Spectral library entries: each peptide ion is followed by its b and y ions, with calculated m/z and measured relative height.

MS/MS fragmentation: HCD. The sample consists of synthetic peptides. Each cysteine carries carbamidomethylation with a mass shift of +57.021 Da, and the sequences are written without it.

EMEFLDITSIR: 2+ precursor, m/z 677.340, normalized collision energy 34
175.119	160	y1+
261.090	200	b2+
288.203	40	y2+
375.235	130	y3+
390.133	130	b3+
476.283	330	y4+
537.201	20	b4+
589.367	539	y5+
704.394	999	y6+
817.478	669	y7+
964.546	529	y8+
1093.589	440	y9+
1224.629	10	y10+

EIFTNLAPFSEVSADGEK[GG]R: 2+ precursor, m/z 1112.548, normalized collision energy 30
175.119	30	y1+
243.134	80	b2+
390.202	60	b3+
417.257	60	y2+
491.250	30	b4+
603.321	290	y4+
605.293	90	b5+
718.348	220	y5+
753.863	30	y13++
789.414	130	b7+
876.417	170	y7+
975.485	100	y8+
991.484	10	y17++
1104.528	60	y9+
1191.560	80	y10+
1338.628	30	y11+
1435.681	999	y12+
1506.718	250	y13+
1619.802	40	y14+
1733.845	30	y15+

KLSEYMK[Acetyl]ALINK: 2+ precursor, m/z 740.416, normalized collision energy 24
147.113	230	y1+
242.186	230	b2+
261.156	739	y2+
329.218	80	b3+
374.240	350	y3+
458.261	170	b4+
487.324	150	y4+
497.257	100	b8++
553.799	100	b9++
558.361	210	y5+
610.341	30	b10++
621.324	120	b5+
676.368	100	y11++
728.466	170	y6+
752.365	120	b6+
859.507	260	y7+
922.470	200	b7+
993.507	340	b8+
1022.570	370	y8+
1106.591	699	b9+
1151.613	160	y9+
1219.676	839	b10+
1238.645	999	y10+
1333.718	200	b11+
1351.729	490	y11+

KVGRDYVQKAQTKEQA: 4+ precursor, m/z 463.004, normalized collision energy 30
218.114	59	y2+
278.664	39	b5++
377.544	20	y10+++
382.552	39	b10+++
409.730	98	b7++
425.239	78	b11+++
452.248	98	y8++
458.921	137	b12+++
473.759	176	b8++
475.251	78	y4+
501.619	39	b13+++
516.278	39	y9++
522.274	20	y13+++
537.806	39	b9++
541.281	509	y14+++
544.634	137	b14+++
556.320	20	b5+
565.812	59	y10++
574.304	999	y15+++
576.299	215	y5+
647.344	39	y11++
687.878	98	b12++
704.357	137	y6+
775.394	118	y7+
903.489	39	y8+
946.510	59	b8+

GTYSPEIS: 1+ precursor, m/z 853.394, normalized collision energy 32
106.050	30	y1+
159.076	80	b2+
219.134	160	y2+
322.140	90	b3+
348.177	50	y3+
409.172	210	b4+
445.229	999	y4+
506.225	50	b5+
532.261	150	y5+
635.267	150	b6+
748.351	70	b7+

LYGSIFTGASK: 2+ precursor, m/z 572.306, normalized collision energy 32
147.113	20	y1+
234.145	70	y2+
277.155	230	b2+
305.182	40	y3+
334.176	70	b3+
362.203	160	y4+
421.208	30	b4+
463.251	200	y5+
515.764	10	y10++
610.320	320	y6+
723.404	120	y7+
810.436	110	y8+
867.457	999	y9+
1030.520	230	y10+

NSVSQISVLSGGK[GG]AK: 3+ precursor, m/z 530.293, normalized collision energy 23
147.113	70	y1+
202.082	180	b2+
218.150	40	y2+
301.151	120	b3+
331.185	150	y6++
387.727	200	y7++
480.777	60	y9++
516.241	60	b5+
517.309	90	y4+
537.319	30	y10++
574.331	470	y5+
601.349	60	y11++
629.325	70	b6+
644.865	440	y12++
661.363	999	y6+
694.399	340	y13++
716.357	100	b7+
737.915	160	y14++
774.447	390	y7+
815.426	150	b8+
873.515	90	y8+
928.510	30	b9+
960.547	120	y9+

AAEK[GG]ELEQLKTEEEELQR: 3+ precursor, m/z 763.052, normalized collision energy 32
143.081	230	b2+
175.119	110	y1+
272.124	40	b3+
303.178	40	y2+
416.262	120	y3+
443.219	60	b7++
514.262	70	b4+
517.243	20	y8++
545.304	130	y4+
581.291	180	y9++
637.833	80	y10++
643.305	50	b5+
674.347	190	y5+
701.862	60	y11++
756.389	50	b6+
766.384	180	y12++
803.389	330	y6+
822.926	230	y13++
885.431	40	b7+
887.447	400	y14++
932.432	340	y7+
1008.516	210	y15++
1013.490	40	b8+
1033.480	999	y8+
1073.037	120	y16++
1108.556	40	y17++
1126.574	50	b9+
1161.575	370	y9+
1274.659	150	y10+
1402.717	50	y11+
1531.760	30	y12+
1644.844	20	y13+

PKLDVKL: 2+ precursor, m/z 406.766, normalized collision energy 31
132.102	470	y1+
226.155	969	b2+
260.197	939	y2+
339.239	350	b3+
341.218	230	b6++
358.239	130	y6++
359.265	629	y3+
454.266	999	b4+
474.292	270	y4+
553.334	569	b5+
587.376	549	y5+
681.429	140	b6+
715.471	669	y6+

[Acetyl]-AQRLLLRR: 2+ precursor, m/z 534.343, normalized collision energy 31
175.119	999	y1+
242.114	20	b2+
398.215	60	b3+
413.790	20	y6++
447.288	100	b7++
511.299	10	b4+
557.388	10	y4+
624.383	30	b5+
670.472	30	y5+
737.467	50	b6+
893.568	330	b7+

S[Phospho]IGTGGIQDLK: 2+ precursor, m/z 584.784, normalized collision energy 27
147.113	170	y1+
260.197	240	y2+
281.090	120	b2+
338.111	60	b3+
375.224	120	y3+
416.232	80	y8++
439.159	20	b4+
444.743	60	y9++
501.285	20	y10++
503.282	100	y4+
616.366	80	y5+
673.388	250	y6+
730.409	619	y7+
831.457	689	y8+
888.479	999	y9+
1001.563	50	y10+

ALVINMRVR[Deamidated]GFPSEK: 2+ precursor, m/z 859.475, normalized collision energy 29
147.113	170	y1+
185.128	290	b2+
276.155	80	y2+
284.197	310	b3+
460.240	999	y4+
607.309	70	y5+
664.330	919	y6+
717.880	60	y12++
767.414	70	y13++
897.534	60	b8+
1054.619	170	b9+
1258.709	749	b11+
1321.668	80	y11+
1434.752	60	y12+
1571.836	80	b14+

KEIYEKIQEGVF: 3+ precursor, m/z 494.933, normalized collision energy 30
166.086	999	y1+
258.145	50	b2+
265.155	30	y2+
371.229	160	b3+
516.790	60	b8++
534.292	70	b4+
581.311	50	b9++
609.822	120	b10++
659.356	80	b11++
663.335	130	b5+
791.430	80	b6+
904.514	40	b7+
1032.572	30	b8+
1161.615	20	b9+
1218.636	20	b10+

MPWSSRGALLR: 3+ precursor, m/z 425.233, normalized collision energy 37
175.119	450	y1+
229.101	10	b2+
288.203	40	y2+
343.227	20	y6++
386.743	60	y7++
401.287	30	y3+
430.259	480	y8++
472.324	30	y4+
523.299	999	y9++
529.346	190	y5+
571.825	500	y10++